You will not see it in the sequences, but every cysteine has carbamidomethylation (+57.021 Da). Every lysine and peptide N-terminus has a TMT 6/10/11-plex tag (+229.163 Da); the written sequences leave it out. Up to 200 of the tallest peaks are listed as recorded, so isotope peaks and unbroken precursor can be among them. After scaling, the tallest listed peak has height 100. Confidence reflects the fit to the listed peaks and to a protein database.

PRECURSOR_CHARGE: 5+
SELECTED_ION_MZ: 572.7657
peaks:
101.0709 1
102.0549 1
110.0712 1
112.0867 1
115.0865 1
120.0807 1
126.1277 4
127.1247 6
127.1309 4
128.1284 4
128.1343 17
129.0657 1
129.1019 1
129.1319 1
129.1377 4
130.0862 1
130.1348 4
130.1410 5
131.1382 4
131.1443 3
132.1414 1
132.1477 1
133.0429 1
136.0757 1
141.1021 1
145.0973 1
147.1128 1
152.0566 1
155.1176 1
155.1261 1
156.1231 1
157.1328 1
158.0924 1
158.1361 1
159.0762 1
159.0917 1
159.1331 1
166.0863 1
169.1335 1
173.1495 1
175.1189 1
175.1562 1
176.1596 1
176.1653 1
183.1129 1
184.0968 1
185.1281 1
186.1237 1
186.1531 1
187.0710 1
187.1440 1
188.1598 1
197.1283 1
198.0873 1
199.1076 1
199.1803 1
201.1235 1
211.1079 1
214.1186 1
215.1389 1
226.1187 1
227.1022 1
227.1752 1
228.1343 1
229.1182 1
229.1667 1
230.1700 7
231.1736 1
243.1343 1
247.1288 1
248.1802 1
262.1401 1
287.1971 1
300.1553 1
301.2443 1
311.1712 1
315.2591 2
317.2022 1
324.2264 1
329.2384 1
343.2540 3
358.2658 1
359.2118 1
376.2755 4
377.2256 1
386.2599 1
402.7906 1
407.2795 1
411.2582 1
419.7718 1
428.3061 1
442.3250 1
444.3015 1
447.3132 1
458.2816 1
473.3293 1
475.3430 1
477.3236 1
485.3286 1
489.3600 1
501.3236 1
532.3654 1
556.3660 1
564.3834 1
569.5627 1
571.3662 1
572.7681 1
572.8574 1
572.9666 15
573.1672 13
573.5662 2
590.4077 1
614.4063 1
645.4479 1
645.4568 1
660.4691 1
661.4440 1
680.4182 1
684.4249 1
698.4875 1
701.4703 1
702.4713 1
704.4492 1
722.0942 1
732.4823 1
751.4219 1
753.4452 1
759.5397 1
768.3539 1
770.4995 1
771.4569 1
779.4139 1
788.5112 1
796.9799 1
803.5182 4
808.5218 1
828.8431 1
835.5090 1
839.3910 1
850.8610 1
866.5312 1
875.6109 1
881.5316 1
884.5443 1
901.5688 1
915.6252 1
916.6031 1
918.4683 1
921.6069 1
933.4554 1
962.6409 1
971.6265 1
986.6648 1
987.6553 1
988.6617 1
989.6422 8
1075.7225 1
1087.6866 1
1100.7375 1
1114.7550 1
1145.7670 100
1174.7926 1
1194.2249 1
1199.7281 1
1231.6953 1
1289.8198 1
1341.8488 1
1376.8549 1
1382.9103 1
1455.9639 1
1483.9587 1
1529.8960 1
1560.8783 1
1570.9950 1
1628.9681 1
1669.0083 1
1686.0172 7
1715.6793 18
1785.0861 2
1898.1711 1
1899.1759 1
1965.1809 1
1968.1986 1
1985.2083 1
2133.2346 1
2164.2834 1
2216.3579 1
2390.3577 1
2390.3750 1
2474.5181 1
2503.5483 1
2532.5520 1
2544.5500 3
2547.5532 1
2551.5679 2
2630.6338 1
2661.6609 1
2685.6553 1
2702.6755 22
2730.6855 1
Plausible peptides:
  GKGPLKNTSDVISAAKK [90%]
Mods: only the fixed ones; Monoisotopic mass: 2858.7931 Da; Precursor mass error: -0.4 ppm; Intensity explained: 26%; Cleavages seen: 11 of 16; Observed mass: 2858.792 Da; Residues the ladder does not order: G1-K2, P4-N7, A15-K16
Explained peaks: 126.1277 (reporter ion), 127.1247 (reporter ion), 127.1309 (reporter ion), 128.1284 (reporter ion), 128.1343 (reporter ion), 129.1319 (reporter ion), 129.1377 (reporter ion), 130.1348 (reporter ion), 130.1410 (reporter ion), 131.1382 (reporter ion), 131.1443 (reporter ion), 132.1414 (reporter ion M+1), 132.1477 (reporter ion M+1), 230.1700 (tag ion), 231.1736 (tag ion M+1), 358.2658 (y1-H2O), 376.2755 (y1), 402.7906 (y3^2), 572.7681 (p^5), 680.4182 (y9-NH3^2), 701.4703 (b3), 828.8431 (b16^3), 875.6109 (y4), 962.6409 (y5), 1075.7225 (y6), 1174.7926 (y7), 1289.8198 (y8), 1376.8549 (y9), 1382.9103 (b7), 1455.9639 (a8), 1483.9587 (b8), 1570.9950 (b9), 1686.0172 (b10), 1785.0861 (b11), 1898.1711 (b12), 1899.1759 (b12 M+1), 1985.2083 (b13), 2216.3579 (y15)

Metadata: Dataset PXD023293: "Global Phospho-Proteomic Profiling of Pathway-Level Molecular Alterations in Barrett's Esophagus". Species sampled: Homo sapiens. Conditions of this sample: material: esophageal biopsy; multiplexed: Barrett's esophagus, paired adjacent normal and non-Barrett's control biopsies. The protein sample was treated with trypsin for digestion. Acquisition was done on Q Exactive HF-X. Multiply charged fragments may be listed at their singly charged m/z, since the data were charge-deconvoluted.